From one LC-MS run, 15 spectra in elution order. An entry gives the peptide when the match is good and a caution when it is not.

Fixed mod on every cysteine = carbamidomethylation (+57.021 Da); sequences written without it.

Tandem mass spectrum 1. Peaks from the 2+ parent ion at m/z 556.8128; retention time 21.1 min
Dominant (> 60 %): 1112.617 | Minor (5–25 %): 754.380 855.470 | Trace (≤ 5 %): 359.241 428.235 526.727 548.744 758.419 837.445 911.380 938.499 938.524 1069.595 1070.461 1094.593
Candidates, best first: {"TRPNGLDIAR": "high"}
Chemical formula: C46H81N17O15; Observed mass: 1111.611 Da
What each peak is: 1112.617 -> precursor | 855.470 -> y8 | 754.380 -> b7 | 359.241 -> y3 | 837.445 -> y8-18 | 428.235 -> y8^2+ | 758.419 -> y7 | 938.499 -> b9

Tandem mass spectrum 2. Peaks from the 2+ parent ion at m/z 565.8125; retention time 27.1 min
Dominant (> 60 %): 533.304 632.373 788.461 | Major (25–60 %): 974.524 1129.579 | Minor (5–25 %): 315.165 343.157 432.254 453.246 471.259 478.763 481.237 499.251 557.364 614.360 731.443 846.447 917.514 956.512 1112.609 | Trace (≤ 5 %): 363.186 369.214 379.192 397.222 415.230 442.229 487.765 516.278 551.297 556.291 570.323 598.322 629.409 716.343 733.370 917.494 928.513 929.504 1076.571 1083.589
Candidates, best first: {"GVGEGVVTAVSR": "very high"}
Chemical formula: C47H83N15O17; Observed mass: 1129.610 Da
What each peak is: 632.373 -> y6 | 788.461 -> y8 | 533.304 -> y5 | 974.524 -> y10 | 731.443 -> y7 | 432.254 -> y4 | 343.157 -> b4 | 471.259 -> a6 | 315.165 -> a4 | 956.512 -> b11 | 499.251 -> b6 | 614.360 -> y6-18 | 917.514 -> y9 | 481.237 -> b6-18 | 478.763 -> y10-18^2+ | 415.230 -> y4-17 | 487.765 -> y10^2+ | 598.322 -> b7 | 570.323 -> a7 | 516.278 -> y5-17 | 928.513 -> a11

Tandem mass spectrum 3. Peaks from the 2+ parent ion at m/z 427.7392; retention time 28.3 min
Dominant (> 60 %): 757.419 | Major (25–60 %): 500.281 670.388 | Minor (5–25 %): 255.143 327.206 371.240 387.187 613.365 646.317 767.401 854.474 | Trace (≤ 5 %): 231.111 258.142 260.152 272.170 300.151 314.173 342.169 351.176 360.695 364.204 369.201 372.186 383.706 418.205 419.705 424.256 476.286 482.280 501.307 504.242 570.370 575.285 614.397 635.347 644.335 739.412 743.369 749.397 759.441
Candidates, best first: {"PSGLEVPR": "very high"}
Chemical formula: C37H63N11O12; Observed mass: 853.464 Da
What each peak is: 757.419 -> y7 | 670.388 -> y6 | 500.281 -> y4 | 371.240 -> y3 | 854.474 -> precursor | 613.365 -> y5 | 387.187 -> internal SGLE | 255.143 -> y2-17 | 739.412 -> y7-18 | 272.170 -> y2

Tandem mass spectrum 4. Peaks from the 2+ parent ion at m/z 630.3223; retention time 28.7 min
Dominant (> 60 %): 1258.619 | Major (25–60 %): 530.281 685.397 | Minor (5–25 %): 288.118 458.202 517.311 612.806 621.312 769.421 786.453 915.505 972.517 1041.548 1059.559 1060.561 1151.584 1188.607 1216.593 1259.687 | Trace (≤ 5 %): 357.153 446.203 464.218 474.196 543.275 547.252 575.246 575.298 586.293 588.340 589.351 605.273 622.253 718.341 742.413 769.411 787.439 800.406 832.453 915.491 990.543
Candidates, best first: unknown
Observed mass: 1258.630 Da

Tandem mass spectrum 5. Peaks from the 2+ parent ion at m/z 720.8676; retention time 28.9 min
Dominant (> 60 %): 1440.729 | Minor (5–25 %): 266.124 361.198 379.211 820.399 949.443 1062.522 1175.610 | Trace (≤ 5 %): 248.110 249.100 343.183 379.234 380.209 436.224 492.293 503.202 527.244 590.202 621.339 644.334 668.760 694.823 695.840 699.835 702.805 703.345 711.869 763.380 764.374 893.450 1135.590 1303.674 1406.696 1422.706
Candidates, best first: {"HQILEGTNEIMR": "very high"}
Chemical formula: C60H101N19O20S; Observed mass: 1439.721 Da
What each peak is: 1440.729 -> precursor | 1175.610 -> y10 | 820.399 -> y7 | 266.124 -> b2 | 949.443 -> y8 | 1062.522 -> y9 | 379.211 -> b3 | 361.198 -> b3-18 | 492.293 -> b4 | 621.339 -> b5 | 1303.674 -> y11 | 249.100 -> b2-17 | 763.380 -> y6 | 1135.590 -> b10 | 711.869 -> precursor-18^2+ | 248.110 -> b2-18 | 893.450 -> b8

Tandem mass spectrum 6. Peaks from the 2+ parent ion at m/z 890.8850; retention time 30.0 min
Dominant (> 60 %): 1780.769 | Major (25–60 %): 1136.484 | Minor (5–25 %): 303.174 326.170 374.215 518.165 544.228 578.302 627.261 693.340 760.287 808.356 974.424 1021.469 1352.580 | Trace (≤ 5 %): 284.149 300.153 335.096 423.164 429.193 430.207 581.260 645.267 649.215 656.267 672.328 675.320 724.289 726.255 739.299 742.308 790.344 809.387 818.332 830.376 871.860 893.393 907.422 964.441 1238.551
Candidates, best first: {"EGLEDTDGGVDDGFAQR": "very high"}
Chemical formula: C72H109N21O32; Observed mass: 1779.755 Da
What each peak is: 1136.484 -> y11 | 1021.469 -> y10 | 808.356 -> y7 | 578.302 -> y5 | 544.228 -> b5 | 374.215 -> y3 | 1352.580 -> y13 | 693.340 -> y6 | 303.174 -> y2 | 760.287 -> b7 | 627.261 -> b6-18 | 907.422 -> y8 | 429.193 -> b4 | 790.344 -> y7-18 | 645.267 -> b6 | 300.153 -> b3 | 964.441 -> y9 | 675.320 -> y6-18

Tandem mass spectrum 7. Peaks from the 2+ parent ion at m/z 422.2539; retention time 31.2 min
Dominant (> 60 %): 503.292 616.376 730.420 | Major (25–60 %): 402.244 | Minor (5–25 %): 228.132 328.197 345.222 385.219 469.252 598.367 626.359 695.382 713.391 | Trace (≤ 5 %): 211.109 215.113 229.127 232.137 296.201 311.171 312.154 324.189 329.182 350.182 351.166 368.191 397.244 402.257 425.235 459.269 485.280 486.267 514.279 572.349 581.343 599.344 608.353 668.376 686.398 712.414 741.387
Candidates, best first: {"INLTGLGR": "very high"}
Chemical formula: C36H66N12O11; Observed mass: 842.493 Da
What each peak is: 616.376 -> y6 | 503.292 -> y5 | 730.420 -> y7 | 402.244 -> y4 | 713.391 -> y7-17 | 598.367 -> y6-18 | 385.219 -> y4-17 | 328.197 -> y3-17 | 345.222 -> y3 | 228.132 -> b2 | 485.280 -> y5-18 | 599.344 -> y6-17 | 712.414 -> y7-18 | 486.267 -> y5-17 | 232.137 -> y2 | 324.189 -> b3-17 | 215.113 -> y2-17 | 211.109 -> b2-17 | 311.171 -> internal NLT-18 | 425.235 -> b4-17 | 329.182 -> internal NLT

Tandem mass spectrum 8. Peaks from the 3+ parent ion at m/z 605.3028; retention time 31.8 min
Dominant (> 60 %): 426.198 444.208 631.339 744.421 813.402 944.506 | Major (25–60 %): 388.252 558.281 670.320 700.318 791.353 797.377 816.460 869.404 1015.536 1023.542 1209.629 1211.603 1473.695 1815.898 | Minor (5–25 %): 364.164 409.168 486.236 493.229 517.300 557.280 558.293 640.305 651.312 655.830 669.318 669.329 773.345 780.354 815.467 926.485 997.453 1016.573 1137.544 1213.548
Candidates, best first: {"ST(-18.01)GLYATDPILAQHGCK": "very low", "S(-18.01)TGLYATDPILAQHGCK": "very low"}
Observed mass: 1812.887 Da
What each peak is under the best match: 813.402 -> y7 | 1023.542 -> y9 | 700.318 -> y6 | 791.353 -> b8 | 486.236 -> b5-18 | 926.485 -> y8 | 655.830 -> y12^2+ | 773.345 -> b8-18 | 364.164 -> y3

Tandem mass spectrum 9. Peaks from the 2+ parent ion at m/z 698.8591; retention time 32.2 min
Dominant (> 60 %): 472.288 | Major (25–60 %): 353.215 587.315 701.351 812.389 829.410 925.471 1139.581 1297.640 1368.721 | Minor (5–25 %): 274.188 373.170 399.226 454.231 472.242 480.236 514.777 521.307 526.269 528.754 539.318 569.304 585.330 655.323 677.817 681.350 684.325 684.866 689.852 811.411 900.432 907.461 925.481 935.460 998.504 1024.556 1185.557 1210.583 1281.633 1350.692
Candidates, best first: {"SVADVLQ(-17.03)NDPTVR": "low", "SVADVLQN(-17.03)DPTVR": "very low"}
Observed mass: 1395.704 Da
What each peak is under the best match: 472.288 -> y4 | 812.389 -> y7 | 925.471 -> y8 | 701.351 -> y6 | 1139.581 -> y10 | 587.315 -> y5 | 373.170 -> b4 | 907.461 -> y8-18 | 689.852 -> precursor-18^2+ | 472.242 -> b5 | 1210.583 -> y11 | 684.325 -> y6-17 | 454.231 -> b5-18 | 1024.556 -> y9 | 569.304 -> y5-18 | 274.188 -> y2 | 585.330 -> b6 | 399.226 -> internal ADVL

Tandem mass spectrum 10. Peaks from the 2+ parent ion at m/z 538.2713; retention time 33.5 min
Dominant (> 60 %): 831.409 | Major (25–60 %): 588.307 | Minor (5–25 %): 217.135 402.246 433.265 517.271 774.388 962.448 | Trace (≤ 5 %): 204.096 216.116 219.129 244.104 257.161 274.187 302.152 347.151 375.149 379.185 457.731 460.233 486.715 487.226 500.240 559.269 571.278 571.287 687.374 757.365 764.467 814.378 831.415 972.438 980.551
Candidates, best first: {"LMGWADQVR": "very high"}
Chemical formula: C47H74N14O13S; Observed mass: 1074.528 Da
What each peak is: 831.409 -> y7 | 588.307 -> y5 | 962.448 -> y8 | 774.388 -> y6 | 517.271 -> y4 | 402.246 -> y3 | 217.135 -> a2 | 302.152 -> b3 | 379.185 -> y6-17^2+ | 375.149 -> internal MGW | 814.378 -> y7-17 | 757.365 -> y6-17 | 571.287 -> y5-17 | 559.269 -> b5 | 274.187 -> y2 | 257.161 -> y2-17

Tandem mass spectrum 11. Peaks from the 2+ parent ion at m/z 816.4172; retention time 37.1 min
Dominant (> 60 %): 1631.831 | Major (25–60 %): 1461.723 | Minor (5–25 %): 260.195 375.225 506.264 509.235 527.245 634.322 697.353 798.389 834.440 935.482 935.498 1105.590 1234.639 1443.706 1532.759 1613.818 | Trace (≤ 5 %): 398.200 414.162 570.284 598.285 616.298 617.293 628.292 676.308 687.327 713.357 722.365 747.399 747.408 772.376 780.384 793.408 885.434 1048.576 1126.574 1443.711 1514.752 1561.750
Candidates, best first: {"VAGT(-18.01)SEGLTSLQMDIK": "low", "VAGTS(-18.01)EGLTSLQMDIK": "low"}
Observed mass: 1630.820 Da
What each peak is under the best match: 1631.831 -> precursor | 1461.723 -> y14 | 1105.590 -> y10 | 1532.759 -> y15 | 935.482 -> y8 | 527.245 -> b6 | 509.235 -> b6-18 | 697.353 -> b8 | 506.264 -> y4 | 834.440 -> y7 | 634.322 -> y5 | 260.195 -> y2 | 375.225 -> y3 | 798.389 -> b9 | 1234.639 -> y11 | 1443.711 -> y14-18 | 747.408 -> y6 | 1514.752 -> y15-18 | 398.200 -> b5 | 780.384 -> b9-18 | 885.434 -> b10 | 1126.574 -> b12 | 722.365 -> y14-18^2+ | 1048.576 -> y9 | 617.293 -> y5-17

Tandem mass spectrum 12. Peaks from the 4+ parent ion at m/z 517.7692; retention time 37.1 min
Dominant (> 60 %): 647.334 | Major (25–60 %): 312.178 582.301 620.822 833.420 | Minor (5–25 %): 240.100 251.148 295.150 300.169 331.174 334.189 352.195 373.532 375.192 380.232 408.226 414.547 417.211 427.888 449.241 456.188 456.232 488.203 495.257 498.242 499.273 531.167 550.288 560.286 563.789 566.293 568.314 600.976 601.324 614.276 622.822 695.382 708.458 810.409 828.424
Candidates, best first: {"IHTFTIDPAT(-18.01)GVWPTHHR": "moderate"}
Observed mass: 2067.048 Da
What each peak is: 647.334 -> y5 | 582.301 -> b5-18 | 312.178 -> y2 | 833.420 -> y6 | 620.822 -> y11^2+ | 251.148 -> b2 | 417.211 -> y6^2+ | 449.241 -> y3 | 563.789 -> y10-17^2+ | 352.195 -> b3 | 495.257 -> y8^2+ | 408.226 -> internal PAT(-18.01)GV | 295.150 -> y2-17 | 810.409 -> b15^2+ | 695.382 -> b6-18 | 550.288 -> y4 | 334.189 -> b3-18 | 828.424 -> b7 | 499.273 -> b4

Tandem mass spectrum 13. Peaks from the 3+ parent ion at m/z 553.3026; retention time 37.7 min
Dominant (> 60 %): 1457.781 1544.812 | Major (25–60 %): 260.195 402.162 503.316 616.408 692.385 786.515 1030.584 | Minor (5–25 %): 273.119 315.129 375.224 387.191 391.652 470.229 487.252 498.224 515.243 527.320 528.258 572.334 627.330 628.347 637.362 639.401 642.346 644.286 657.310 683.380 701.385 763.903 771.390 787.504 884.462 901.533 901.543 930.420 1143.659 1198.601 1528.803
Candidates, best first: {"ISGQEIEDGLIKDIK": "very high"}
Chemical formula: C72H124N18O26; Observed mass: 1656.886 Da
What each peak is: 1544.812 -> y14 | 1457.781 -> y13 | 260.195 -> y2 | 402.162 -> internal SGQE | 616.408 -> y5 | 1030.584 -> y9 | 786.515 -> y7 | 503.316 -> y4 | 901.533 -> y8 | 315.129 -> internal GQE | 572.334 -> y10^2+ | 515.243 -> b5 | 375.224 -> y3 | 628.347 -> y11-17^2+ | 763.903 -> y14-18^2+ | 273.119 -> internal SGQ | 1143.659 -> y10 | 642.346 -> b12^2+ | 487.252 -> a5 | 498.224 -> b5-17

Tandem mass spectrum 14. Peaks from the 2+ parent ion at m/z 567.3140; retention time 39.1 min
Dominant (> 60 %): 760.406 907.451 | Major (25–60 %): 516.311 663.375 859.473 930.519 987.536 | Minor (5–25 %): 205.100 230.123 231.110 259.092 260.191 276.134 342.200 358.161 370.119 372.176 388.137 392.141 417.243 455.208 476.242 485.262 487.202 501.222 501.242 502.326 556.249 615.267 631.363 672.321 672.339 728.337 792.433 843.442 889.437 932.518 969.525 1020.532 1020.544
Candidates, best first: {"LIDEFVELR": "very high"}
Chemical formula: C52H84N12O16; Observed mass: 1132.613 Da
What each peak is: 907.451 -> y7 | 663.375 -> y5 | 516.311 -> y4 | 342.200 -> b3 | 1020.532 -> y8 | 889.437 -> y7-18 | 417.243 -> y3 | 358.161 -> internal IDE | 392.141 -> internal DEF

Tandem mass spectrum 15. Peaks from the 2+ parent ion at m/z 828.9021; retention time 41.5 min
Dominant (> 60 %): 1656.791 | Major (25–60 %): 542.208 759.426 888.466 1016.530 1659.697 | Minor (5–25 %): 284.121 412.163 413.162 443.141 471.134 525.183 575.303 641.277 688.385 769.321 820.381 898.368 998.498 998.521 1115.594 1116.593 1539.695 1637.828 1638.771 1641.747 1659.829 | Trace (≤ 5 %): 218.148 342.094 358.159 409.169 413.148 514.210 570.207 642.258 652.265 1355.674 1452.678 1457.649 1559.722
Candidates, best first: {"VSDE(-18.01)EVQEALDELAK": "very low", "VSD(-18.01)EEVQEALDELAK": "very low", "VS(-18.01)DEEVQEALDELAK": "very low", "VSDEE(-18.01)VQEALDELAK": "very low"}
Observed mass: 1655.790 Da
What each peak is under the best match: 1656.791 -> precursor | 759.426 -> y7 | 1016.530 -> y9 | 542.208 -> b5 | 888.466 -> y8 | 443.141 -> internal SDE(-18.01)E | 641.277 -> b6 | 820.381 -> precursor-17^2+ | 688.385 -> y6 | 575.303 -> y5 | 413.162 -> b4 | 1116.593 -> y10 iso1 | 1115.594 -> y10 | 769.321 -> b7 | 1539.695 -> y14-18 | 284.121 -> b3-18 | 898.368 -> b8 | 998.521 -> y9-18 | 358.159 -> internal LDE | 514.210 -> a5 | 1452.678 -> y13-18 | 218.148 -> y2 | 1355.674 -> y12

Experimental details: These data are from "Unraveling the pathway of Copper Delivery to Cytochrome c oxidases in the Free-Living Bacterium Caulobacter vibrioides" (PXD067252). Organism of origin: Caulobacter vibrioides NA1000. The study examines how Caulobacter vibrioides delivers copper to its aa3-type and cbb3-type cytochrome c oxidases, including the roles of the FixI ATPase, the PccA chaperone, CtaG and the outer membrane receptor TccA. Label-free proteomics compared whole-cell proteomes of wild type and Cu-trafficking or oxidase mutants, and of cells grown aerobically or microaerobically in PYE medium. Experimental condition: strain: NA1000; material: whole cells. Proteins were cut into peptides with trypsin. The mass spectrometer was timsTOF Pro.